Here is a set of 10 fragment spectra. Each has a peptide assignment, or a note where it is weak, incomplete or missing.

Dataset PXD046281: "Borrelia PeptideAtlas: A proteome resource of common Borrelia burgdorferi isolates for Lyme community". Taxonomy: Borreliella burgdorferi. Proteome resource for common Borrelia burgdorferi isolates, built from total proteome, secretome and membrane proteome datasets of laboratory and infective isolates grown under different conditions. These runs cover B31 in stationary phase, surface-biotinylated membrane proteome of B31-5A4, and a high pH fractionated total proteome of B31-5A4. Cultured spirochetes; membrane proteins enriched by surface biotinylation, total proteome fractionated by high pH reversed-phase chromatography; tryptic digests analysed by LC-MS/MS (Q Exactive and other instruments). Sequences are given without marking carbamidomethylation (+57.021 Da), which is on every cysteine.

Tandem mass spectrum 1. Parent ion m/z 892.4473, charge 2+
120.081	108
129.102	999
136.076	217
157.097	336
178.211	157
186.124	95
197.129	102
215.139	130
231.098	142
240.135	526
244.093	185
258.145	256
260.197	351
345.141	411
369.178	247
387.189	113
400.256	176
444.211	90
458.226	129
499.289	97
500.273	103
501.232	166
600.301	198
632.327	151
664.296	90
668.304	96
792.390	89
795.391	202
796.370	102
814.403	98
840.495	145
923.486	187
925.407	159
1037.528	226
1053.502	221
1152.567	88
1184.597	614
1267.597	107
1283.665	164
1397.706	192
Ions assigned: y(2) +KL (260.197) | y(5) +DQE (632.327) | y(6) +Y (795.391) | y(7) +K (923.486) | y(8) +N (1037.528) | y(9) +F (1184.597) | y(10) +V (1283.665) | b(9) (1152.567) | b(10) +D (1267.597) | y(4)-H2O (499.289) | y(4)-NH3 (500.273) | DQEK internal (501.232) | F immonium (120.081) | Y immonium (136.076)
Proposed peptide: (ac)-LTEN(deam)VFNKYDQEKL
Assignment confidence: probable
Competing matches: (ac)-LTENVFNKYDQEKL selected as M+1 (unlikely)
The extra dalton could be deamidation or an isotope peak.
PTMs: acetylation on the N-terminus and deamidation on N4 | Mass error: +7.0 ppm | Bond coverage: 8 of 13 | Stretches of unproven order: L1-N4, Q11-E12, K13-L14

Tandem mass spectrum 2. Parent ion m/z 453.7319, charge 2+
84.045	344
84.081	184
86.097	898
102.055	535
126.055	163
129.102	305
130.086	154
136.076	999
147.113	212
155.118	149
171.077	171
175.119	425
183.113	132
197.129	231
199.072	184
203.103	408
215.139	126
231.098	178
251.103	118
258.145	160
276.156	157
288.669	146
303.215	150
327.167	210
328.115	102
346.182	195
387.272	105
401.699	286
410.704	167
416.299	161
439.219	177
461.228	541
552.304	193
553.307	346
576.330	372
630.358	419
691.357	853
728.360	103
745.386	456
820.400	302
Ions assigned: no ion series assigned
Proposed peptide: none found

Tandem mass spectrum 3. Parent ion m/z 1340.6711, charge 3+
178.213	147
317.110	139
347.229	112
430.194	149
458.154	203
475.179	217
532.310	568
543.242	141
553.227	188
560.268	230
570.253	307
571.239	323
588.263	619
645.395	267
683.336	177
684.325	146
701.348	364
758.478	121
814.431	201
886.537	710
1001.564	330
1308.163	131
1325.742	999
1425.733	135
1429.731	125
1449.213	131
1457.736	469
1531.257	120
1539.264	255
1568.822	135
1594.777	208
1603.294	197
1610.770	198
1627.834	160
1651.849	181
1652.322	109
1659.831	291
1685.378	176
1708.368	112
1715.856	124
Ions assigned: no ion series assigned
Proposed peptide: unidentified

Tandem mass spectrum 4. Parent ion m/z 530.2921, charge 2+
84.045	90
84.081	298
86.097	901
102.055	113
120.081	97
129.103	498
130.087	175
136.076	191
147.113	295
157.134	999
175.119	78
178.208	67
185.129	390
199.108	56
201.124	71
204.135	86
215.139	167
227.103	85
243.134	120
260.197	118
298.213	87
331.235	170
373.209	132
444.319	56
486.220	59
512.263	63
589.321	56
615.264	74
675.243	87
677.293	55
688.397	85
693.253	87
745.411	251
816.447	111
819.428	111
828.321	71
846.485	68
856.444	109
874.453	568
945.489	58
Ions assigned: y(1) +K (147.113) | y(2) +L (260.197) | y(3) +A (331.235) | y(4) +I (444.319) | y(7) +GN(deam)E (745.411) | y(7)^2+ (373.209) | y(8) +E (874.453) | b(2) +AI (185.129) | b(5) +EGN(deam) (486.220) | b(6) +E (615.264) | y(1)-H2O (129.103) | y(1)-NH3 (130.087) | y(8)-H2O (856.444) | a(2) (157.134) | IE-CO internal (215.139) | IE internal (243.134) | IAL internal (298.213) | E-H2O immonium (84.045) | K-NH3 immonium (84.081) | L/I immonium (86.097) | E immonium (102.055)
Proposed peptide: AIEGN(deam)EIALK selected as M+1
Assignment confidence: confident
PTMs: deamidation on N5 | Bond coverage: 7 of 9 | Stretches of unproven order: A1-I2, G4-N5

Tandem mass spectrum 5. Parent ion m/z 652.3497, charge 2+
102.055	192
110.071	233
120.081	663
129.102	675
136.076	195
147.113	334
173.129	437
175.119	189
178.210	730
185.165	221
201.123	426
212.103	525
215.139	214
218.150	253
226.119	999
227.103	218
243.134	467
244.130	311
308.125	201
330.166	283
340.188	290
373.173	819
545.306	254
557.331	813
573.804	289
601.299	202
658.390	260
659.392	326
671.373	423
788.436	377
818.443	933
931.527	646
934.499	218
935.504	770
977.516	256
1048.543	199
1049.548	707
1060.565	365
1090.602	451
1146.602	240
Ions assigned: y(1) +K (147.113) | y(2) +A (218.150) | y(5) +PEI (557.331) | y(6) +N (671.373) | y(7) +F (818.443) | y(8) +L (931.527) | y(9) +E (1060.565) | b(2) +(ac)-SL (243.134) | y(1)-H2O (129.102) | y(2)-NH3 (201.123) | a(1) (102.055) | a(2) (215.139) | PEI internal (340.188) | F immonium (120.081)
Proposed peptide: (ac)-SLELFNPEIAK selected as M+1
Assignment confidence: confident
PTMs: acetylation on the N-terminus | Bond coverage: 7 of 10 | Stretches of unproven order: S1-L2, P7-I9

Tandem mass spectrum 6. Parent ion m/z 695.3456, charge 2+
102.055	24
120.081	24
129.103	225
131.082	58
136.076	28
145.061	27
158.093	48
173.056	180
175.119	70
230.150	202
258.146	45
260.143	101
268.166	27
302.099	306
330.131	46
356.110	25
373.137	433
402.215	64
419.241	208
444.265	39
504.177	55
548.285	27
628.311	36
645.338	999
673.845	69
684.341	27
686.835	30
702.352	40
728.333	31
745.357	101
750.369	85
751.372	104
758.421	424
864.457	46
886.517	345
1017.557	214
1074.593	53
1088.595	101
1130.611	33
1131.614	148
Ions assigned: y(1) +R (175.119) | y(3) +PF (419.241) | y(4) +E (548.285) | y(5) +P (645.338) | y(6) +I (758.421) | y(7) +K (886.517) | y(8) +M (1017.557) | y(9) +A (1088.595) | y(1)-NH3 (158.093) | y(3)-NH3 (402.215) | y(5)-NH3 (628.311) | MK internal (260.143) | AMKI internal (444.265) | E immonium (102.055) | F immonium (120.081)
Proposed peptide: (ac)-EEAMKIPEPFR selected as M+1
Assignment confidence: probable
PTMs: acetylation on the N-terminus | Bond coverage: 8 of 10 | Stretches of unproven order: E1-E2, P9-F10

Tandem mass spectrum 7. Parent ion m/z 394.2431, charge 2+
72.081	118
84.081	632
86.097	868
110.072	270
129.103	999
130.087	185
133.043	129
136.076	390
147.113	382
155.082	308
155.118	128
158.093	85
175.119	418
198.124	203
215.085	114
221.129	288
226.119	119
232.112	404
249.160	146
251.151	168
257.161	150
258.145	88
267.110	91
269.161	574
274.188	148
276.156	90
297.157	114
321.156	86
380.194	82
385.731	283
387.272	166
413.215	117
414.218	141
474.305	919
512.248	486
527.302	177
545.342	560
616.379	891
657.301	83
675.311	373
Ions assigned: no ion series assigned
Proposed peptide: no reliable match

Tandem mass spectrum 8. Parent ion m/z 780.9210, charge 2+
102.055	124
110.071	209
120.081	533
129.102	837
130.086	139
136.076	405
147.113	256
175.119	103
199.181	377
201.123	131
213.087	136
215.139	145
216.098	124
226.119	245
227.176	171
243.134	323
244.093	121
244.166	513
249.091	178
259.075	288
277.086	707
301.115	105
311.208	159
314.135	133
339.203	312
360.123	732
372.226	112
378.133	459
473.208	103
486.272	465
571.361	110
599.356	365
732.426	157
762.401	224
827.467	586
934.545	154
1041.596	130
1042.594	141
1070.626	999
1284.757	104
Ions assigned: no ion series assigned
Proposed peptide: no reliable match

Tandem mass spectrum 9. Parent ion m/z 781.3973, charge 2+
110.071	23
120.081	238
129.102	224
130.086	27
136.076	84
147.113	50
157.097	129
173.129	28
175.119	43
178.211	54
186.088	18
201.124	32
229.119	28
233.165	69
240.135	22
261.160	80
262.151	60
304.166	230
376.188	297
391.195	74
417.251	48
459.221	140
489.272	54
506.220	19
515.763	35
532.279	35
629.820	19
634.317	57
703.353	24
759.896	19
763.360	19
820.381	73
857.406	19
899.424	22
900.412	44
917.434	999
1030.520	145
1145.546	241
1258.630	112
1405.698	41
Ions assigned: y(1) +R (175.119) | y(2) +S (262.151) | y(3) +E (391.195) | y(4) +D (506.220) | y(5) +K (634.317) | y(6) +E (763.360) | y(7) +G (820.381) | y(8) +P (917.434) | y(8)^2+ (459.221) | y(9) +I (1030.520) | y(9)^2+ (515.763) | y(10) +D (1145.546) | y(11) +L (1258.630) | y(11)^2+ (629.820) | y(12) +F (1405.698) | y(12)^2+ (703.353) | y(8)-H2O (899.424) | y(8)-NH3 (900.412) | LD-CO internal (201.124) | LD internal (229.119) | FL-CO internal (233.165) | FL internal (261.160) | FLD internal (376.188) | FLDI internal (489.272) | F immonium (120.081)
Proposed peptide: (ac)-IFLDIPGEKDESR selected as M+1
Assignment confidence: probable
PTMs: acetylation on the N-terminus | Bond coverage: 12 of 12 | Stretches of unproven order: none

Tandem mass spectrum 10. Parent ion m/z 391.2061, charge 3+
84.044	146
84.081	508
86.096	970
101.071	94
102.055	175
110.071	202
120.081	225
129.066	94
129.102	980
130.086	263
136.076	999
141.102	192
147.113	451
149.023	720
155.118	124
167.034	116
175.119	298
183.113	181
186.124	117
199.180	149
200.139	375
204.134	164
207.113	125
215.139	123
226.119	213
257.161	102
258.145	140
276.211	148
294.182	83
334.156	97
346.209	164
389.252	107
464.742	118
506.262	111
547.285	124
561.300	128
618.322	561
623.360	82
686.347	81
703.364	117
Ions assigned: no ion series assigned
Proposed peptide: no peptide assigned